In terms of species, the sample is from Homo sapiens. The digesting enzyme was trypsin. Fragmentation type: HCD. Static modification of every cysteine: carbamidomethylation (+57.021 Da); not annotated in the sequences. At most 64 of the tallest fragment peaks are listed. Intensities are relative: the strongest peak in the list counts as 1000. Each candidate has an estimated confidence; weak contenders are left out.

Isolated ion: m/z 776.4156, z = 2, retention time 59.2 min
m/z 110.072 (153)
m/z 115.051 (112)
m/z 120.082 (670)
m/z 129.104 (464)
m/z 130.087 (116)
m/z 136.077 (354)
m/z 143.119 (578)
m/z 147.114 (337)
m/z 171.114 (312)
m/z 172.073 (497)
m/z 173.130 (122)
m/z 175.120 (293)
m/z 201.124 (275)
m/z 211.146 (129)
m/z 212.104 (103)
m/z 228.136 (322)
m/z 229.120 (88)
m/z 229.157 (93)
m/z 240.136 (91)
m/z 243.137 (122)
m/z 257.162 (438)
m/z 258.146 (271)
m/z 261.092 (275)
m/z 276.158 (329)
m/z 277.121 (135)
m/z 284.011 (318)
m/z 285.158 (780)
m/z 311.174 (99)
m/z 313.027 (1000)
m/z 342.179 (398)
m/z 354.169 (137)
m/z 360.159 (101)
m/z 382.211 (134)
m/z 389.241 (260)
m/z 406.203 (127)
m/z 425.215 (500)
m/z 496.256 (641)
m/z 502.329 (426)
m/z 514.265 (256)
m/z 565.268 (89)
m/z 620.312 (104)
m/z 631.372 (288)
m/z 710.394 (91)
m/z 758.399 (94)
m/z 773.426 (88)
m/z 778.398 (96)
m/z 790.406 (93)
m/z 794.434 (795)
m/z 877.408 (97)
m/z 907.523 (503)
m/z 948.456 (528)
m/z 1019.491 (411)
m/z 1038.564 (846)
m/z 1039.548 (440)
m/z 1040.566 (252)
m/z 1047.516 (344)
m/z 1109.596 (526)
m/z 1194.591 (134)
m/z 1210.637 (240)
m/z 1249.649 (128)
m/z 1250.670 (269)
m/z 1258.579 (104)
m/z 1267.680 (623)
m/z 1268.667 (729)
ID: (+43.01)-AGLGTAMLYELIEK (0.99)
Monoisotopic mass: 1550.8014 Da
Mass error: +9.8 ppm
Protein match: E3 ubiquitin-protein ligase RNF25 (RNF25, Q96BH1)
Residues: 107-120
Organism: Homo sapiens
Precursor neutral mass: 1550.817 Da
Residues whose order the peaks leave open: none
Peak identities: 1038.56 is y8, 794.43 is y6, 285.16 is b3, 496.26 is b6-H2O, 1267.68 is y11, 143.12 is internal GL-CO, 1109.60 is y9, 907.52 is y7, 425.22 is b5-H2O, 172.07 is b2, 129.10 is y1-H2O, 257.16 is a3, 502.33 is y4, 342.18 is b4, 136.08 is immonium Y, 147.11 is y1, 276.16 is y2, 228.14 is internal GLG, 171.11 is internal GL, 631.37 is y5, 258.15 is y2-H2O, 389.24 is y3, 514.27 is b6, 1210.64 is y10, 1249.65 is y11-H2O, 406.20 is internal LYE, 243.14 is internal EL, 130.09 is y1-NH3, 115.05 is b1, 758.40 is b8, 710.39 is y13-H2O 2+